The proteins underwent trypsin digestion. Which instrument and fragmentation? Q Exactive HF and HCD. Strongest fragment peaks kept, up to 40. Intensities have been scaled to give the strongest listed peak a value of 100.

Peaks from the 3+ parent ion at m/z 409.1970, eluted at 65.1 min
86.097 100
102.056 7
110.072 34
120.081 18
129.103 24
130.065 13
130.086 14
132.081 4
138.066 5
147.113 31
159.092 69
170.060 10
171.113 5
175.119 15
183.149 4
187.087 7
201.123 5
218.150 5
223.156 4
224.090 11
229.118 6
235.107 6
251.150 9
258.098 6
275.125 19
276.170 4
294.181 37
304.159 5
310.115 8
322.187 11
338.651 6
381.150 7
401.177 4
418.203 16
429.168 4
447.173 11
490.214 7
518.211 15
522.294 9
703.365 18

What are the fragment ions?
147.113 -> y1 | 294.181 -> y2 | 522.294 -> y4 | 275.125 -> b2 | 138.066 -> b2(2+) | 447.173 -> b4 | 224.090 -> b4(2+) | 518.211 -> b5 | 129.103 -> y1-H2O | 130.086 -> y1-NH3 | 276.170 -> y2-H2O | 429.168 -> b4-H2O | 490.214 -> a5 | 201.123 -> internal ID-CO | 229.118 -> internal ID | 310.115 -> internal HGD | 381.150 -> internal HGDA | 86.097 -> Imm-L/I | 110.072 -> Imm-H | 120.081 -> Imm-F | 159.092 -> Imm-W

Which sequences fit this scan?
HHGDAWIDFK
Estimated confidence: 0.99

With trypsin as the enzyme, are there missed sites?
None were missed.

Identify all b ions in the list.
b2, b4 and b5.